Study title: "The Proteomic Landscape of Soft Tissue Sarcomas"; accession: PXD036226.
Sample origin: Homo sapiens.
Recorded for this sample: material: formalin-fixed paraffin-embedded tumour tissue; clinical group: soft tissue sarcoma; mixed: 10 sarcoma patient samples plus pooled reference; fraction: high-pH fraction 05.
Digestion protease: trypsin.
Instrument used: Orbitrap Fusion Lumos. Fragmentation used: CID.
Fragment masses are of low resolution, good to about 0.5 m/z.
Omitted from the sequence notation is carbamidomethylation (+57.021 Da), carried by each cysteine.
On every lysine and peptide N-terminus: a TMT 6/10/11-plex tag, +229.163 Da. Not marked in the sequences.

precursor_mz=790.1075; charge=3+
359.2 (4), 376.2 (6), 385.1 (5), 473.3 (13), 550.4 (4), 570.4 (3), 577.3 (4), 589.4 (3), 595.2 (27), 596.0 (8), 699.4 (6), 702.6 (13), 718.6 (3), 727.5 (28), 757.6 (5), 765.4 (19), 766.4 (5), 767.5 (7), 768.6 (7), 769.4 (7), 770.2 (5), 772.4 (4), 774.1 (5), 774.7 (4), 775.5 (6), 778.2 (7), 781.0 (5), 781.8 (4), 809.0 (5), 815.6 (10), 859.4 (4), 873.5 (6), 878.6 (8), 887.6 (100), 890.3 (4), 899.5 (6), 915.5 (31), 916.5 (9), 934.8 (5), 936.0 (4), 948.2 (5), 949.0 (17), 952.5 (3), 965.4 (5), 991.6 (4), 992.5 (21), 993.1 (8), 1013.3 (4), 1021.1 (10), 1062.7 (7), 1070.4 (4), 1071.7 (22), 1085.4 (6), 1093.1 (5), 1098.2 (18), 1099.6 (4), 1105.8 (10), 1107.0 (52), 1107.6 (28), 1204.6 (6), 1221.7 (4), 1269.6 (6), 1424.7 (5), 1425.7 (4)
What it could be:
1. INLESEPQEFKPIGTAH: 0.99
Calculated monoisotopic mass: 2367.2840 Da
Precursor mass error: +7.0 ppm
Bond coverage: 10 of 16
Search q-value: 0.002
Stretches of unproven order: I1-L3, S5-E6, P7-E9, P12-I13
Labelled peaks: 385.1 is y4, 550.4 is y8^2, 570.4 is b3, 577.3 is y6-H2O, 595.2 is y6, 699.4 is b4, 727.5 is y11^2, 769.4 is b5-NH3, 878.6 is b11-H2O^2, 887.6 is b11^2, 915.5 is b6, 916.5 is b6+i, 952.5 is y7, 992.5 is b13^2, 1021.1 is b14^2, 1071.7 is b15^2, 1098.2 is b16-H2O^2, 1099.6 is y8, 1107.0 is b16^2, 1269.6 is b9